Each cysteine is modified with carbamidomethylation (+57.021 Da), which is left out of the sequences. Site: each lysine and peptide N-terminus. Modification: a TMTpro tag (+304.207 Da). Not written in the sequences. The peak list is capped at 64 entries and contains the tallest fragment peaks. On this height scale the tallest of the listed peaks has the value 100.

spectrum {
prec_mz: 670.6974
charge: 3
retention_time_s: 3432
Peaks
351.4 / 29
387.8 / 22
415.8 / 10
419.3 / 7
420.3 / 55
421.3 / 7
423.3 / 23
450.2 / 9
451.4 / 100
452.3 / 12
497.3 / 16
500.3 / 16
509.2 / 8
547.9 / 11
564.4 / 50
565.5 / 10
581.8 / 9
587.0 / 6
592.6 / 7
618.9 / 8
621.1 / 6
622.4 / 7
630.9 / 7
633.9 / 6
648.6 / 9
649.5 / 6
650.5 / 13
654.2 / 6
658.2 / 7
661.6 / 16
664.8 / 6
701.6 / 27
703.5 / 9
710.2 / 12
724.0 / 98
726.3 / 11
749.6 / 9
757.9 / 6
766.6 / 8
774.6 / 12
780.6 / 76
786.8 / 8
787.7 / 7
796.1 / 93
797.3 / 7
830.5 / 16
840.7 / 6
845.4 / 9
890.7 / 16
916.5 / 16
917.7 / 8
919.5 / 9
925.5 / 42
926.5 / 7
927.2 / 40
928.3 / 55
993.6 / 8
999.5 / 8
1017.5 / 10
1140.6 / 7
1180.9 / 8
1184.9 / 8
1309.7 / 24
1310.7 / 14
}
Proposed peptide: DPGEAAATYEHIK (prob. 0.99)
Mods: only the fixed ones
Precursor error: -0.6 ppm
Matched intensity: 65%
Protein match: Dehydrogenase/reductase SDR family member 11 (Dhrs11, Q3U0B3)
Residues: 213-225
Organism: Mus musculus
Order taken from the database: P2-E4
Assigned peaks: 451.4 is y1, 724.0 is b11^2, 796.1 is y12^2, 780.6 is b12^2, 420.3 is b1, 564.4 is y2, 351.4 is y3^2, 701.6 is y3, 1309.7 is b10, 423.3 is b6^2, 916.5 is b7, 830.5 is y4, 500.3 is b8-18^2 or b2-17, 497.3 is y5^2, 1310.7 is b10+i, 452.3 is y1+i, 547.9 is y6^2, 1017.5 is b8, 415.8 is y4^2, 565.5 is y2+i, 845.4 is b6, 703.5 is b4, 581.8 is b9-18^2, 999.5 is b8-18, 618.9 is y8^2, 509.2 is b8^2, 993.6 is y5, 421.3 is b1+i, 664.8 is parent-18^3

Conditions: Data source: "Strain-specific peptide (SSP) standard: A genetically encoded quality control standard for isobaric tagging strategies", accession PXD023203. The origin of the sample is Mus musculus. Recorded for this sample: material: liver; mixed channels: liver from 8 mouse strains (129S1/SvImJ, A/J, C57BL/6J, CAST/EiJ, NOD/ShiLtJ, NZO/HlLtJ, PWK/PhJ, WSB/EiJ). For digestion, trypsin was used. MS/MS on Orbitrap Eclipse, fragmentation by CID. Fragment masses are of low resolution, good to about 0.5 m/z.